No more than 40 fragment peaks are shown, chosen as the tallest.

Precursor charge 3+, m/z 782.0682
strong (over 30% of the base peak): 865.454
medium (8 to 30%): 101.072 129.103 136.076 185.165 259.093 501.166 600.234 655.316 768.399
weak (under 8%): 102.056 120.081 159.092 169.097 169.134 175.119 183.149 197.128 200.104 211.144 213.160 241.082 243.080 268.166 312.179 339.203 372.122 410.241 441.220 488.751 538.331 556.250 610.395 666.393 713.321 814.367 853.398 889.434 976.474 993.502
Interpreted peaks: y1 175.119 | y2 312.179 | y3 441.220 | y4 556.250 | y5 655.316 | y6 768.399 | y7 865.454 | y8 993.502 | b2 243.080 | b3 372.122 | b4 501.166 | b5 600.234 | b6 713.321 | b7 814.367 | y8-NH3²⁺ 488.751 | internal-PV-CO 169.134 | internal-PL-CO 183.149 | internal-VL-CO 185.165 | internal-PV 197.128 | internal-AQ 200.104 | internal-PL 211.144 | internal-VL 213.160 | internal-EE-H2O 241.082 | internal-EE 259.093 | internal-PVA 268.166 | internal-QPL 339.203 | internal-AQPL 410.241 | imm Q 101.072 | imm E 102.056
Proposed sequence: [Gln->pyro-Glu]-QMEEVLTKPVAAAQPLVDEHR
Conf.: confident
Modifications: cyclisation to pyroglutamate on the N-terminus
Intensity explained: 84%
Backbone bonds with an ion: 14 of 20
Protein match: N-acetyltransferase, putative (Tb07.22O10.340, Q57XN8)
Order not fixed by the main ion series: Q1-M2, K8-A13

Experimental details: Organism of origin: Trypanosoma brucei. Recorded for this sample: material: cells; time: bloodstream form. Digestion of the proteins employed trypsin. Instrument of acquisition: Q Exactive. Fragment m/z values are singly charged equivalents where a charge could be assigned, and as recorded otherwise.